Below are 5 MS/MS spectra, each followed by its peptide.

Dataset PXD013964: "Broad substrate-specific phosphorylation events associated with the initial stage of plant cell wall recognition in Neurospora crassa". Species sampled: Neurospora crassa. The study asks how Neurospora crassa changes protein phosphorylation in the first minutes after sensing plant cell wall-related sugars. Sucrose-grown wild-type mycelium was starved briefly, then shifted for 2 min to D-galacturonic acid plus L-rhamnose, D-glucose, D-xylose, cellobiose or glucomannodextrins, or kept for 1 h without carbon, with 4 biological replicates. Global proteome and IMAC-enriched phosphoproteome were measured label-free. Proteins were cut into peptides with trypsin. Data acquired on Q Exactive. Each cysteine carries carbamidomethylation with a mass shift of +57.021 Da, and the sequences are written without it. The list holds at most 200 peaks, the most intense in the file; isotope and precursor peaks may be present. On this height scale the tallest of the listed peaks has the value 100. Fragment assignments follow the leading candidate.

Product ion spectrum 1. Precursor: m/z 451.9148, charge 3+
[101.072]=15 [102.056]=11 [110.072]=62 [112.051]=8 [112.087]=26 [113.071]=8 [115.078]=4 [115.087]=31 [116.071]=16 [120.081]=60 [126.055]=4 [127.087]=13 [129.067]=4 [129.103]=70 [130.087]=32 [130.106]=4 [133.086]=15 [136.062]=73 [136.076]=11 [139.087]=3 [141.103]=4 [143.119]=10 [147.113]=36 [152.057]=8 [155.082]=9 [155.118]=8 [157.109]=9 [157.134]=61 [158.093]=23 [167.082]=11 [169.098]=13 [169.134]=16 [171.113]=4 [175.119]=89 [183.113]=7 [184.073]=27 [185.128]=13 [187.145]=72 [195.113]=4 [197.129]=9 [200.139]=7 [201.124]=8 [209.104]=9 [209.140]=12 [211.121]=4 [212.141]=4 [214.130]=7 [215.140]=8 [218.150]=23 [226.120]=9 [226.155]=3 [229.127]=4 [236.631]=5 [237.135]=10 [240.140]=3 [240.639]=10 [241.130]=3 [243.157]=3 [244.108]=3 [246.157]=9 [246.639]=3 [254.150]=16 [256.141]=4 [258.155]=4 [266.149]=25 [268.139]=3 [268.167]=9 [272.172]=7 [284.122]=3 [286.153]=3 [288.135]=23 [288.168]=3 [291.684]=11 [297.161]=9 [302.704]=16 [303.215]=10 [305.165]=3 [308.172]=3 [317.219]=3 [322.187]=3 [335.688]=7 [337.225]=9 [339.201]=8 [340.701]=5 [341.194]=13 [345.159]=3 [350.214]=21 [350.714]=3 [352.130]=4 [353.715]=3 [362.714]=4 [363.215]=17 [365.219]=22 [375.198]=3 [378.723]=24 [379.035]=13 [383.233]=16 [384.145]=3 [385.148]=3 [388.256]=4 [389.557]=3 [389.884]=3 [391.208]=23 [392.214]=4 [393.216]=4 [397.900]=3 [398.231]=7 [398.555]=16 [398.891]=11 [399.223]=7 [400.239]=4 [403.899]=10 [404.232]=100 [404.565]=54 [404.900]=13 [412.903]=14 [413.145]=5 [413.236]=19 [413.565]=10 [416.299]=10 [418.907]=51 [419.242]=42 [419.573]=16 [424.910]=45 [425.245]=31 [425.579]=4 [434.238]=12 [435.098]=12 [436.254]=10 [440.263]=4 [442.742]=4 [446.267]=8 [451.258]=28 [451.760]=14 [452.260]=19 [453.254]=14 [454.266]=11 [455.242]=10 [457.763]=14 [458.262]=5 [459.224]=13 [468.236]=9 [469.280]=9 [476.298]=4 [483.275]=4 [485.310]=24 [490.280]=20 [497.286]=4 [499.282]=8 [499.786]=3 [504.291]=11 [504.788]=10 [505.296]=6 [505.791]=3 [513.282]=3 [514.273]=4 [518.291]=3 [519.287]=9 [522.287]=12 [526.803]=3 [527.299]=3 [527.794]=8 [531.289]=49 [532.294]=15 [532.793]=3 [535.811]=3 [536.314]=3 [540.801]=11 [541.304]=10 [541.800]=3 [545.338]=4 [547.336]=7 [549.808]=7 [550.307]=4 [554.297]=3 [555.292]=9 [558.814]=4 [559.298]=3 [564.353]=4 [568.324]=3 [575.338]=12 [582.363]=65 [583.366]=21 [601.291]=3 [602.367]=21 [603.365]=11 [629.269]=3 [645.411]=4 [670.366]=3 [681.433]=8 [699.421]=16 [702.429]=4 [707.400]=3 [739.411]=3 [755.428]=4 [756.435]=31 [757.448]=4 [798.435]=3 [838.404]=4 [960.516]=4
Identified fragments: 147.113 = y1, 218.150 = y2, 317.219 = y3, 388.256 = y4, 485.310 = y5, 243.157 = y5(2+), 582.363 = y6, 291.684 = y6(2+), 681.433 = y7, 185.128 = b2, 352.130 = b3, 129.103 = y1-H2O, 130.087 = y1-NH3, 200.139 = y2-H2O, 201.124 = y2-NH3, 536.314 = y11-H3PO4(2+), 254.150 = b3-H3PO4, 575.338 = b6-H3PO4, 288.168 = b6-H3PO4(2+), 157.134 = a2, 110.072 = imm. H, 130.106 = y1-H2O isotope, 583.366 = y6 isotope
Sequence: ALS[+79.9663]LAHVPPAVAK, 99%
Mods: phosphorylation on S3
Cleavages seen: 9 of 12
Residues whose order the peaks leave open: A1-L2, L4-H6

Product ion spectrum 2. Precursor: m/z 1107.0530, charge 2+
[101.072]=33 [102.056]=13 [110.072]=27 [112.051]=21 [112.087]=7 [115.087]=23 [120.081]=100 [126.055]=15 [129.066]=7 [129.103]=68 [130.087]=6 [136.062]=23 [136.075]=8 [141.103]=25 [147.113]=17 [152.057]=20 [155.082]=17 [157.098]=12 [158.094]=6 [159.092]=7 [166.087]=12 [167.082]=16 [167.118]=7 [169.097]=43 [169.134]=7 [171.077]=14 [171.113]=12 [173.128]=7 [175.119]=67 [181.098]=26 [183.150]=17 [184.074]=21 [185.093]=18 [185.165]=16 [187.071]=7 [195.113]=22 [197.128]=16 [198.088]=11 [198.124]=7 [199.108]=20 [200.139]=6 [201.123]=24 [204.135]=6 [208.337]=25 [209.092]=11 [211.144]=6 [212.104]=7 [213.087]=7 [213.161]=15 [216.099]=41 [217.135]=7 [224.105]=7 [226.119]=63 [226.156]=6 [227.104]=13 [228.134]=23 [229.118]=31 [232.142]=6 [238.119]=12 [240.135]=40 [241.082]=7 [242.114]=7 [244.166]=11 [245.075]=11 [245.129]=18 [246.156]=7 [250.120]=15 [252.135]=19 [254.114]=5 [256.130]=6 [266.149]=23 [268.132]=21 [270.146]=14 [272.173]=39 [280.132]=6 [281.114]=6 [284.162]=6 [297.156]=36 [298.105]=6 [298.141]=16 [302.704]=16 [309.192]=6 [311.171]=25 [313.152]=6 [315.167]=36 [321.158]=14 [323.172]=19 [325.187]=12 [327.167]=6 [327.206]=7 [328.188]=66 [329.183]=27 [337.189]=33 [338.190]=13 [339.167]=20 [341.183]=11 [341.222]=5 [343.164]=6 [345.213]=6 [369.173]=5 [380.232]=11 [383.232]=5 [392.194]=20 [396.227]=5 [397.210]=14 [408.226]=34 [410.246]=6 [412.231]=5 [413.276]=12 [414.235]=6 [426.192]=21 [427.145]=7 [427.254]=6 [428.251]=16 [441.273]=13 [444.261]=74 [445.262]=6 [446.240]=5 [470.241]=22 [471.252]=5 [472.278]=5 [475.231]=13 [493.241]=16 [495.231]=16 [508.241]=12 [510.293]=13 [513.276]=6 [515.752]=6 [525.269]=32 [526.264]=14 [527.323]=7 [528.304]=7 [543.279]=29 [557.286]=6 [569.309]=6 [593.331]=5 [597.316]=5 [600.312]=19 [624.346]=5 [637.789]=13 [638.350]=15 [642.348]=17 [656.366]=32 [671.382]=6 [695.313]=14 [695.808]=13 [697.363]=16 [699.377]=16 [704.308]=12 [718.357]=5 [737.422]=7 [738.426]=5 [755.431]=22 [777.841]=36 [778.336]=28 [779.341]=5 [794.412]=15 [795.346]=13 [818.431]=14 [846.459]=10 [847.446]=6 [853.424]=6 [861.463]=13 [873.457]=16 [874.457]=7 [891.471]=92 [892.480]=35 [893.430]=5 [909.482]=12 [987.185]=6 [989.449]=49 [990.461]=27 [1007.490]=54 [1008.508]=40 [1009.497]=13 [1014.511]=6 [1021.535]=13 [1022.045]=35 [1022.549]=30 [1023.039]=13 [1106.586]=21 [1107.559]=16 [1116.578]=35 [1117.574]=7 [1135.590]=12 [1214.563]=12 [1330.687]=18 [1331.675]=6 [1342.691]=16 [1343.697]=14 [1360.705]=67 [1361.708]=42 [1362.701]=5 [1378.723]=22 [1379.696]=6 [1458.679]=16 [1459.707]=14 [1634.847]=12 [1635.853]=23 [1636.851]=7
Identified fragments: 175.119 = y1, 246.156 = y2, 444.261 = y4, 795.346 = y7, 989.449 = y9, 1214.563 = y11, 1458.679 = y13, 213.161 = b2, 328.188 = b3, 441.273 = b4, 528.304 = b5, 656.366 = b6, 755.431 = b7, 158.094 = y1-NH3, 513.276 = y5-H3PO4, 600.312 = y6-H3PO4, 697.363 = y7-H3PO4, 794.412 = y8-H3PO4, 891.471 = y9-H3PO4, 1116.578 = y11-H3PO4, 1360.705 = y13-H3PO4, 510.293 = b5-H2O, 638.350 = b6-H2O, 737.422 = b7-H2O, 185.165 = a2, 413.276 = a4, 252.135 = PTA-H2O internal, 270.146 = PTA internal, 297.156 = SQV-H2O internal, 311.171 = LSQ-H2O internal, 315.167 = SQV internal, 323.172 = PQP internal, 325.187 = QVP internal, 329.183 = LSQ internal, 428.251 = LSQV internal, 470.241 = PFPQ internal, 101.072 = imm. Q, 112.087 = imm. R-NH3, 120.081 = imm. F, 445.262 = y4 isotope, 738.426 = b7-H2O isotope, 892.480 = y9-H3PO4 isotope, 990.461 = y9 isotope, 1117.574 = y11-H3PO4 isotope, 1361.708 = y13-H3PO4 isotope, 1362.701 = y13-H3PO4 2nd isotope
Sequence: VLDLSQVPFPQPPPSS[+79.9663]PTAR, 90% / VLDLSQVPFPQPPPS[+79.9663]SPTAR, 10%
These differ only in where the modification sits.
Mods: phosphorylation on S16
Cleavages seen: 12 of 19
Residues whose order the peaks leave open: V1-L2, P8-F9, P10-Q11, P14-S16, P17-T18

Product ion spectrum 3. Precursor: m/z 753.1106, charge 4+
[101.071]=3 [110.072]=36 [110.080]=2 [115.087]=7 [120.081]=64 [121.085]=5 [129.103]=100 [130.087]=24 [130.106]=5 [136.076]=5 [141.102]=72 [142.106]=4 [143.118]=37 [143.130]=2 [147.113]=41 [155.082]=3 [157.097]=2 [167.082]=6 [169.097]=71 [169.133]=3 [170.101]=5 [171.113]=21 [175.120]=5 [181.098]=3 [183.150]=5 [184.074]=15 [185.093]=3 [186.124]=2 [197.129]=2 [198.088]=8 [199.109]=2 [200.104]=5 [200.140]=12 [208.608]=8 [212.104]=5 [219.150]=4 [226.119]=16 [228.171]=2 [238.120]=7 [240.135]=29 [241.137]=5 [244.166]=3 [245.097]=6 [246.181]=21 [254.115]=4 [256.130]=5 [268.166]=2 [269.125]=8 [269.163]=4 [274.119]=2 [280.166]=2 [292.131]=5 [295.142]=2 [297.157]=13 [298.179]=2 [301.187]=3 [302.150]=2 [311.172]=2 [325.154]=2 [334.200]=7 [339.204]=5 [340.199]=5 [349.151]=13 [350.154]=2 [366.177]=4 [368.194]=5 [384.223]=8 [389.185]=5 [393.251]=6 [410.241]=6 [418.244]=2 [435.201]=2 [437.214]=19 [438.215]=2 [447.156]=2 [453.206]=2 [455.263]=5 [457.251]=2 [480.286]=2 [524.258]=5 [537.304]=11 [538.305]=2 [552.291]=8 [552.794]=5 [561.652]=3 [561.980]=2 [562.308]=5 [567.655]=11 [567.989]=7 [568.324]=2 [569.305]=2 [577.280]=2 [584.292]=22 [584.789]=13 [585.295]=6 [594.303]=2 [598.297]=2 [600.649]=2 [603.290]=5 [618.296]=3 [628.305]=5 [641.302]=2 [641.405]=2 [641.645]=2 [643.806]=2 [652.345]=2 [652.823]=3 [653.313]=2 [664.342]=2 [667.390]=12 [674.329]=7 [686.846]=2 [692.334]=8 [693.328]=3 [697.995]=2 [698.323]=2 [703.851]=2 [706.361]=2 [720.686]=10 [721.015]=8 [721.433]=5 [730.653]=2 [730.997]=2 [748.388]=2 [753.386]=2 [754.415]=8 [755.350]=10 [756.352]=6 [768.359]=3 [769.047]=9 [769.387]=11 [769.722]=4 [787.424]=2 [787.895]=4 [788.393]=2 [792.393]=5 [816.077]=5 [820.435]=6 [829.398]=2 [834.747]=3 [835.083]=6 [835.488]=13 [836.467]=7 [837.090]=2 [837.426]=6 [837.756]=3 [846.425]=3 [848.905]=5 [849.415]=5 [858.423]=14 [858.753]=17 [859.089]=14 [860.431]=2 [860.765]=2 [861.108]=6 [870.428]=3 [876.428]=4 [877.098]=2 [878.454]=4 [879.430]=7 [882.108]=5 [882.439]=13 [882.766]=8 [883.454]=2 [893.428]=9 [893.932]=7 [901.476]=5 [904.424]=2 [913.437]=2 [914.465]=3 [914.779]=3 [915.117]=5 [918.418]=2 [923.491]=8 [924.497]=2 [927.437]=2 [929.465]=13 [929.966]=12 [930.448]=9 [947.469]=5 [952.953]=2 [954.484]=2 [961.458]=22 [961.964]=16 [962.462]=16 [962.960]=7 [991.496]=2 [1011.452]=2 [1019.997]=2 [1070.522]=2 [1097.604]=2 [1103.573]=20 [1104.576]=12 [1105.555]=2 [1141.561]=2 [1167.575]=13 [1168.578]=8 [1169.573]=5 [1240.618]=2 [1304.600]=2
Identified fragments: 147.113 = y1, 246.181 = y2, 393.251 = y3, 197.129 = y3(2+), 480.286 = y4, 537.304 = y5, 721.433 = y7, 923.491 = y9, 1070.522 = y10, 1167.575 = y11, 584.292 = y11(2+), 652.823 = y12(2+), 848.905 = y15(2+), 961.458 = y17(2+), 769.047 = y21(3+), 171.113 = b2, 268.166 = b3, 339.204 = b4, 410.241 = b5, 129.103 = y1-H2O, 130.087 = y1-NH3, 228.171 = y2-H2O, 1103.573 = y11-CH4SO, 552.291 = y11-CH4SO(2+), 904.424 = y16-NH3(2+), 929.465 = y17-CH4SO(2+), 952.953 = y17-NH3(2+), 143.118 = a2, 200.104 = AAG internal, 238.120 = PSA-H2O internal, 240.135 = APA internal, 256.130 = PSA internal, 274.119 = GSF-H2O internal, 292.131 = GSF internal, 297.157 = PAAG internal, 311.172 = APAA internal, 368.194 = PAAGA internal, 384.223 = PSAK internal, 389.185 = PQY internal, 447.156 = PM[+15.9949]SD internal, 755.350 = PQYTQH internal, 101.071 = imm. Q, 110.072 = imm. H, 120.081 = imm. F, 136.076 = imm. Y, 121.085 = imm. F isotope, 130.106 = y1-H2O isotope, 241.137 = APA internal isotope, 538.305 = y5 isotope, 552.794 = y11-CH4SO(2+) isotope, 584.789 = y11(2+) isotope, 585.295 = y11(2+) 2nd isotope, 756.352 = PQYTQH internal isotope, 769.387 = y21(3+) isotope, 769.722 = y21(3+) 2nd isotope, 924.497 = y9 isotope, 929.966 = y17-CH4SO(2+) isotope, 961.964 = y17(2+) isotope, 962.462 = y17(2+) 2nd isotope, 962.960 = y17(2+) 3rd isotope, 1104.576 = y11-CH4SO isotope, 1168.578 = y11 isotope, 1169.573 = y11 2nd isotope
Sequence: VAPAAGAS[+79.9663]PSAKPQYTQHPM[+15.9949]SDAIGSFVK, 90% / VAPAAGASPS[+79.9663]AKPQYTQHPM[+15.9949]SDAIGSFVK, 10%
These differ only in where the modification sits.
Mods: phosphorylation on S8 and oxidation on M20
Cleavages seen: 17 of 28
Residues whose order the peaks leave open: V1-A2, G6-S8, P9-K12, P13-Q14, Y15-Q17, S21-D22, A23-I24

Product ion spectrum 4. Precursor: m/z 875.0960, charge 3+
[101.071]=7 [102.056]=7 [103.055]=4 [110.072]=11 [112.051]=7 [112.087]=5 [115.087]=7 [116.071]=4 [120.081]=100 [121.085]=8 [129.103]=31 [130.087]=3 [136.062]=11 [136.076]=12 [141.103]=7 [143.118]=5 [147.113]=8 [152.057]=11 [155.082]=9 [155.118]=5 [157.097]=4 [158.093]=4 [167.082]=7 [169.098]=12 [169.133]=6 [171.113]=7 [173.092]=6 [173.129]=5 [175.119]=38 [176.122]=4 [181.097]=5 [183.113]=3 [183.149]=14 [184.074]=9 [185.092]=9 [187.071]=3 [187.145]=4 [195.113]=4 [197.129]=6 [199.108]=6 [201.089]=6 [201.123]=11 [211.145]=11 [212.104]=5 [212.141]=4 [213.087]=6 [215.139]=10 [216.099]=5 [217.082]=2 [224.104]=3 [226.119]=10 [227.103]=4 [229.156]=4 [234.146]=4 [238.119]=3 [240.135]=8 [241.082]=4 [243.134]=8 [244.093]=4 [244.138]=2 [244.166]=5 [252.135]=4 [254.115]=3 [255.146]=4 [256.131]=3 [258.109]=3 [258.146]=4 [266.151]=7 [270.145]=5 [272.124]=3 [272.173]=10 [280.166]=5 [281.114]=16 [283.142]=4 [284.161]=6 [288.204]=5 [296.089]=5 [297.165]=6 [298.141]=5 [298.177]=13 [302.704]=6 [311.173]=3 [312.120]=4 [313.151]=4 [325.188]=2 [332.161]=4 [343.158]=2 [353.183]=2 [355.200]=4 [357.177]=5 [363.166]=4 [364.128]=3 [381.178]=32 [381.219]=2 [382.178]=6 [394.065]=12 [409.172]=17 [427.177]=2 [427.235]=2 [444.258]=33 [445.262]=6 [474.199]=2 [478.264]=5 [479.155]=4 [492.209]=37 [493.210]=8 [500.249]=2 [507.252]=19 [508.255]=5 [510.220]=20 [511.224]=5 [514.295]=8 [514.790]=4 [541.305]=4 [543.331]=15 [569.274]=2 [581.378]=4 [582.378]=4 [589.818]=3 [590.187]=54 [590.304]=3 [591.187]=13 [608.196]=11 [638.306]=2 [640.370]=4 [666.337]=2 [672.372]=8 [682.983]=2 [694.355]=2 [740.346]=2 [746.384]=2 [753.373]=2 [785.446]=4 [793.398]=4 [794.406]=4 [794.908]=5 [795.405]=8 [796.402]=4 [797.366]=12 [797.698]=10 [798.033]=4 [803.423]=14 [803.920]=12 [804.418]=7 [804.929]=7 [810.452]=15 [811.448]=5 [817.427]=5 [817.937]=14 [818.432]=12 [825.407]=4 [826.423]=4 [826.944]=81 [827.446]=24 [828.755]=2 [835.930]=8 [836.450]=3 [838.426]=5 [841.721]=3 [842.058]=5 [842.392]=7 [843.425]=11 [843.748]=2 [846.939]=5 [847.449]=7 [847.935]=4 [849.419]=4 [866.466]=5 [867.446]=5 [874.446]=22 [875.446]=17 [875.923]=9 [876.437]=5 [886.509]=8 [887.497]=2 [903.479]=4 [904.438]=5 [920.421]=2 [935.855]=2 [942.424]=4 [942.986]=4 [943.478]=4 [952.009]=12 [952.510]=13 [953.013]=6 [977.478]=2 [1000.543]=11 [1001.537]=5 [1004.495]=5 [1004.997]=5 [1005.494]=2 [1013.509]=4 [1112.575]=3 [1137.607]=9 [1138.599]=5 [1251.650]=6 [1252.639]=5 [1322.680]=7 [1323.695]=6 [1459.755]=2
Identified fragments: 175.119 = y1, 444.258 = y4, 543.331 = y5, 672.372 = y6, 785.446 = y7, 886.509 = y8, 1000.543 = y9, 1137.607 = y10, 1251.650 = y11, 1322.680 = y12, 803.423 = y15(2+), 846.939 = y16(2+), 903.479 = y17(2+), 952.009 = y18(2+), 394.065 = b3, 608.196 = b5, 158.093 = y1-NH3, 427.235 = y4-NH3, 746.384 = y14-NH3(2+), 794.908 = y15-NH3(2+), 838.426 = y16-NH3(2+), 296.089 = b3-H3PO4, 409.172 = b4-H3PO4, 510.220 = b5-H3PO4, 590.187 = b5-H2O, 240.135 = SVA-H2O internal, 252.135 = PAT-H2O internal, 254.115 = SPS-H2O internal, 258.146 = SVA internal, 266.151 = PSV-H2O internal, 270.145 = PAT internal, 272.124 = SPS internal, 280.166 = PLS-H2O internal, 284.161 = PSV internal, 298.177 = PLS internal, 355.200 = PSVA internal, 101.071 = imm. Q, 102.056 = imm. E, 110.072 = imm. H, 112.087 = imm. R-NH3, 176.122 = y1 isotope, 445.262 = y4 isotope, 511.224 = b5-H3PO4 isotope, 591.187 = b5-H2O isotope, 795.405 = y15-NH3(2+) isotope, 803.920 = y15(2+) isotope, 804.418 = y15(2+) 2nd isotope, 952.510 = y18(2+) isotope, 953.013 = y18(2+) 2nd isotope, 1323.695 = y12 isotope
Sequence: [-17.0265]-QDS[+79.9663]LTIPLSPSVANHNTIEVPATR, 99%
Mods: cyclisation to pyroglutamate on the N-terminus and phosphorylation on S3
Cleavages seen: 16 of 23
Residues whose order the peaks leave open: Q1-S3, L4-T5, P10-V12, P21-T23

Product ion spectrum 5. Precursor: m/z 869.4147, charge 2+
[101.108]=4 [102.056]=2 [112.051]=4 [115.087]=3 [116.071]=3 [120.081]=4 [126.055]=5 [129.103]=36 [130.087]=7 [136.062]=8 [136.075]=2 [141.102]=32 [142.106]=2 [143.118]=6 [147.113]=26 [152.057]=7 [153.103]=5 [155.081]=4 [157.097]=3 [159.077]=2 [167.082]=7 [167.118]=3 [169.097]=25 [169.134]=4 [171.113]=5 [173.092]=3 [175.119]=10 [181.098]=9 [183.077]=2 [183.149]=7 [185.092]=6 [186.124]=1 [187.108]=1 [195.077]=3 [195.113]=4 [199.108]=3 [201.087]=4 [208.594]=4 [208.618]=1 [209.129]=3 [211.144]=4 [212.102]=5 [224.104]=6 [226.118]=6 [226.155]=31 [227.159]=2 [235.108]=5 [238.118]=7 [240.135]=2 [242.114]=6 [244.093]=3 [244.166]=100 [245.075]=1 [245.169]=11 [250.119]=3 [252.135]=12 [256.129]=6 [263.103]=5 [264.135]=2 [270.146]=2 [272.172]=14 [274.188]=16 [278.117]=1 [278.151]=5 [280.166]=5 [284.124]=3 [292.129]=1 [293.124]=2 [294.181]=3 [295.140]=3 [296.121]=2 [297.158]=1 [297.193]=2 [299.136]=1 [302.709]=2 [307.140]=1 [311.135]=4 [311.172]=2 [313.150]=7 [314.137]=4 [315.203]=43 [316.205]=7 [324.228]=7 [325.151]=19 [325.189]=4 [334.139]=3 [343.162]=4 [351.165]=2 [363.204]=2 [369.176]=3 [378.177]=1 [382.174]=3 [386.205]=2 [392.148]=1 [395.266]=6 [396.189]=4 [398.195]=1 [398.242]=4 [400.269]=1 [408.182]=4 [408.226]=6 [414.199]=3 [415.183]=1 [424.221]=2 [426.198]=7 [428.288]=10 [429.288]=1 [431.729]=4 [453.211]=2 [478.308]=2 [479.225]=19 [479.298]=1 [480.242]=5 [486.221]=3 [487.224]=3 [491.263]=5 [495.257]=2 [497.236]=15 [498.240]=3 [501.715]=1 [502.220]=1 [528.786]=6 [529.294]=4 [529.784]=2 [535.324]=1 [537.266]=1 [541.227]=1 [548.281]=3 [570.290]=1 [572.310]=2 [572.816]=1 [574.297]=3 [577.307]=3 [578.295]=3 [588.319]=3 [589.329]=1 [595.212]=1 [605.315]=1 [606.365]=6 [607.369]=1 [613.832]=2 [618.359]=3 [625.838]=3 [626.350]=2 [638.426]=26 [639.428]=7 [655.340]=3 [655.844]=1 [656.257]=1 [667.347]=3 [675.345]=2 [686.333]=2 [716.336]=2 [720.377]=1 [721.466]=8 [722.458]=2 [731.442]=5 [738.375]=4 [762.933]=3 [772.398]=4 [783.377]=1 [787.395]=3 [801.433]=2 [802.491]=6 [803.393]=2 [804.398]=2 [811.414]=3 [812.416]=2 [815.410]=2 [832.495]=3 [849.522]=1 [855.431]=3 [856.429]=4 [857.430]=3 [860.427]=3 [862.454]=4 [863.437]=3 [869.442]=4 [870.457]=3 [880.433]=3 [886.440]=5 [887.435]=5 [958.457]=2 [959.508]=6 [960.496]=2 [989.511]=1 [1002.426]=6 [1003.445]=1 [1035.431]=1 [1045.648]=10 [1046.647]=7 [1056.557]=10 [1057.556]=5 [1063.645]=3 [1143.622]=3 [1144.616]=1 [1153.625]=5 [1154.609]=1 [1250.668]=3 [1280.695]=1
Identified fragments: 147.113 = y1, 244.166 = y2, 315.203 = y3, 428.288 = y4, 638.426 = y6, 1143.622 = y10, 572.310 = y10(2+), 169.097 = b2, 256.129 = b3, 313.150 = b4, 414.199 = b5, 595.212 = b6, 129.103 = y1-H2O, 130.087 = y1-NH3, 226.155 = y2-H2O, 297.193 = y3-H2O, 721.466 = y7-H3PO4, 801.433 = y7-H2O, 849.522 = y8-H3PO4, 1045.648 = y10-H3PO4, 613.832 = y11-H3PO4(2+), 238.118 = b3-H2O, 295.140 = b4-H2O, 396.189 = b5-H2O, 497.236 = b6-H3PO4, 1002.426 = b10-H3PO4, 141.102 = a2, 386.205 = a5, 157.097 = PS-CO internal, 159.077 = GT internal, 167.082 = PS-H2O internal, 183.149 = PL-CO internal, 185.092 = PS internal, 211.144 = PL internal, 224.104 = PSG-H2O internal, 242.114 = PSG internal, 324.228 = PLL internal, 325.189 = PVQ internal, 343.162 = PSGT internal, 395.266 = PLLA internal, 716.336 = PVQT[+79.9663]PL internal, 101.108 = imm. K, 142.106 = a2 isotope, 227.159 = y2-H2O isotope, 245.169 = y2 isotope, 316.205 = y3 isotope, 429.288 = y4 isotope, 498.240 = b6-H3PO4 isotope, 572.816 = y10(2+) isotope, 639.428 = y6 isotope, 1046.647 = y10-H3PO4 isotope, 1144.616 = y10 isotope
Sequence: APSGTT[+79.9663]PVQT[+79.9663]PLLAPK, 95%
Mods: phosphorylation on T6 and phosphorylation on T10
Cleavages seen: 10 of 15
Residues whose order the peaks leave open: A1-P2, P7-T10, P11-L12